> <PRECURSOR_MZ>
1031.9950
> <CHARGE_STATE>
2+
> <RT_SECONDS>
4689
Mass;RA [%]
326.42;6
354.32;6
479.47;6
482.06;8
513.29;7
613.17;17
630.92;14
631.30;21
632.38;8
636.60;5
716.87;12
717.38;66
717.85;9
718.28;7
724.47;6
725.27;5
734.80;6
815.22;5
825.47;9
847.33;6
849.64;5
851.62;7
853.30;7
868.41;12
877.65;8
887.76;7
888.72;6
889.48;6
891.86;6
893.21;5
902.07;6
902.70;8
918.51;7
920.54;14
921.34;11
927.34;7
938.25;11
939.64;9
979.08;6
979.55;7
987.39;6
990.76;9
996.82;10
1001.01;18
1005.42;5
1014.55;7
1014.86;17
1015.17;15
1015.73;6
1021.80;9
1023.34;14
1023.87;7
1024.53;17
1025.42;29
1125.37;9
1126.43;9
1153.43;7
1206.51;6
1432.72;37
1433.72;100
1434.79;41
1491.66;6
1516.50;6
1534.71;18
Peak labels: [(927.34, "y8"), (1024.53, "y9 +P"), (1125.37, "y10 +T"), (1432.72, "y13 +PPL"), (716.87, "y13^2"), (631.30, "b6"), (825.47, "b8 +PP"), (938.25, "b9 +L"), (354.32, "b3-H2O"), (613.17, "b6-H2O"), (920.54, "b9-H2O"), (1023.34, "precursor-H2O^2"), (632.38, "b6 M+1")]
Leading candidate: ELESATPPLTPSQSEFSSR, 90%
PTMs: none; Protein: SEC7 domain-containing protein (AB1Y20_019404, A0AB34JSI1); Position in protein: 57-75; Species: Prymnesium parvum; Order taken from the database: E1-T6, S12-R19

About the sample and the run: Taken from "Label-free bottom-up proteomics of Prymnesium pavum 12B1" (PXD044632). This one is from Prymnesium parvum. Recorded for this sample: strain: 12B1; material: lyophilized cell pellet; extract: tryptic peptides (urea/SDS lysate). The enzyme used for digestion was trypsin. Measured on Orbitrap Fusion (CID). Fragment m/z values are accurate only to about 0.5.